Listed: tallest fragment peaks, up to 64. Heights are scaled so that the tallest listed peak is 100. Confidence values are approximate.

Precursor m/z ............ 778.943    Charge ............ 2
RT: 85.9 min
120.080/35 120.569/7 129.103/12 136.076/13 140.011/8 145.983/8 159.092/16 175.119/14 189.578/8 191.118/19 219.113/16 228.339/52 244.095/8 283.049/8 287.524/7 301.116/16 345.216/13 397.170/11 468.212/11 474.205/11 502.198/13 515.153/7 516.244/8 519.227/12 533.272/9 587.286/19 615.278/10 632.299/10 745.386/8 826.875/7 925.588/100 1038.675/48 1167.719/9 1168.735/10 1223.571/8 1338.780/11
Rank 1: AFGNELIPAGSIIVR, probable, 90%
PTMs: none | Chemical formula: C71H117N19O20 | Calculated mass: 1555.8722 Da | Matched intensity: 57% | Protein match: Large ribosomal subunit protein bL27 (rpmA, A0AAX2J249) | Organism: Kingella kingae | Order not fixed by the main ion series: A1-F2, G3-N4, P8-V14
Peak assignments:
- 925.588: y(9)
- 1038.675: y(10)
- 120.080: imm F
- 191.118: a(2)
- 301.116: internal GNE
- 219.113: b(2)
- 175.119: y(1)
- 502.198: b(5)-NH3
- 519.227: b(5)
- 1338.780: y(13)
- 615.278: b(6)-NH3
- 632.299: b(6)
- 1167.719: y(11)
- 244.095: internal NE
- 745.386: b(7)

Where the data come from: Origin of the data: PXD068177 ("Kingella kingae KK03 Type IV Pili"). In terms of species, the sample is from Kingella kingae PYKK081. Recorded for this sample: strain: KK03; genotype: wild type; material: purified type IV pili; medium: chocolate agar. Digestion enzyme: trypsin. Mass spectrometer used: Orbitrap Exploris 480.